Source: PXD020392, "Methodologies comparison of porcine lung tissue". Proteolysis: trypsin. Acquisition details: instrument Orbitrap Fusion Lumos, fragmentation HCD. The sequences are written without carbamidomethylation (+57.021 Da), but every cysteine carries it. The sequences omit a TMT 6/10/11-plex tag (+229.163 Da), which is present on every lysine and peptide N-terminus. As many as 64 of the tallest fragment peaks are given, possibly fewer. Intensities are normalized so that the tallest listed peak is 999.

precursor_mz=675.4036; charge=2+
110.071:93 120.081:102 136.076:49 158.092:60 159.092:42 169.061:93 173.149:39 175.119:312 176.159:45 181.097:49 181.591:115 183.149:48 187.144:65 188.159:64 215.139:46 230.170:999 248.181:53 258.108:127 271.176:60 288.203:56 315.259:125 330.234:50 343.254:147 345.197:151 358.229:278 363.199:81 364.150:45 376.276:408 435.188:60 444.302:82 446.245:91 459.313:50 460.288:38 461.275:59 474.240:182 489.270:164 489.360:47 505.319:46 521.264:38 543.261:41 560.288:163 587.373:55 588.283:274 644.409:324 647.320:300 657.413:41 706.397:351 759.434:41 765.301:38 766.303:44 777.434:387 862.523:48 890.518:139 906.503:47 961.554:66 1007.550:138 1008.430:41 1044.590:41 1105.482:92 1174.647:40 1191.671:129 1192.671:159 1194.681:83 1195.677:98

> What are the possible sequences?
LTFDAIATLR
How sure: 99%
Alternative assignments: none found

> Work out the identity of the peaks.
* 120.081 = immonium F
* 158.092 = y1-NH3
* 175.119 = y1
* 230.170 = cleaved tag
* 271.176 = y2-NH3
* 288.203 = y2
* 315.259 = a1
* 343.254 = b1
* 364.150 = internal-TFD
* 435.188 = internal-TFDA
* 444.302 = b2
* 460.288 = y4
* 644.409 = y6
* 706.397 = b4
* 759.434 = y7
* 777.434 = b5
* 862.523 = a6
* 890.518 = b6
* 906.503 = y8
* 961.554 = b7
* 1007.550 = y9
* 1044.590 = b8-H2O

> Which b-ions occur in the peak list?
b1, b2, b4, b5, b6 and b7.

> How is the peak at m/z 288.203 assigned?
m/z: 288.203 | Ion: y2 | Description: the last 2 residues (LR), charge 1+